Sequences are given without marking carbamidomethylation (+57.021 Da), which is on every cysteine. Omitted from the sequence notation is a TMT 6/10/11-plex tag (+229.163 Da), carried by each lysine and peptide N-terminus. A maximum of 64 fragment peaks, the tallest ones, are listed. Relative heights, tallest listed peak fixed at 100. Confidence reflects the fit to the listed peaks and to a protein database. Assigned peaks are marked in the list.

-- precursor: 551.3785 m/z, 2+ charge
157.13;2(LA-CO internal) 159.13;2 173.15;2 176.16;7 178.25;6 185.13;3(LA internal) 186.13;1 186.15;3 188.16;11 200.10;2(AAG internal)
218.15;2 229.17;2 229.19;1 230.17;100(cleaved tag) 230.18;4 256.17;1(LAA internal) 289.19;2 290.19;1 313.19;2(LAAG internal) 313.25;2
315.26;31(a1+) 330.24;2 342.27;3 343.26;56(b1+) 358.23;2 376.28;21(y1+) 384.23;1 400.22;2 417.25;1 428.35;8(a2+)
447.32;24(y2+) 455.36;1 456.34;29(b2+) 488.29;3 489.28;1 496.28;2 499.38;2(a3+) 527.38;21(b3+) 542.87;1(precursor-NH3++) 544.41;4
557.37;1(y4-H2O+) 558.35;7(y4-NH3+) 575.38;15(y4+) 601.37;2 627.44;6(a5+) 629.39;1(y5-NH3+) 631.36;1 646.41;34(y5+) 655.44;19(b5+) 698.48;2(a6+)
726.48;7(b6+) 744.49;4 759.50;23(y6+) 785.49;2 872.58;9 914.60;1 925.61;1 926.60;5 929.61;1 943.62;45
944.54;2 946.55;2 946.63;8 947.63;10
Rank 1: ILAAGAK [45%]; else LLAAGAK [45%]
Measured neutral mass: 1100.742 Da

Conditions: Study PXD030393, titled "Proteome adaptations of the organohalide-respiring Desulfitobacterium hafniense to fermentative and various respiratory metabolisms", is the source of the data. The analysed material came from Desulfitobacterium hafniense DCB-2. Conditions of this sample: strain: DCB-2; material: cells; extract: OFF-Gel peptide fraction; fraction: 12. The protease used was trypsin. Instrument: Orbitrap Fusion Lumos; fragmentation: HCD.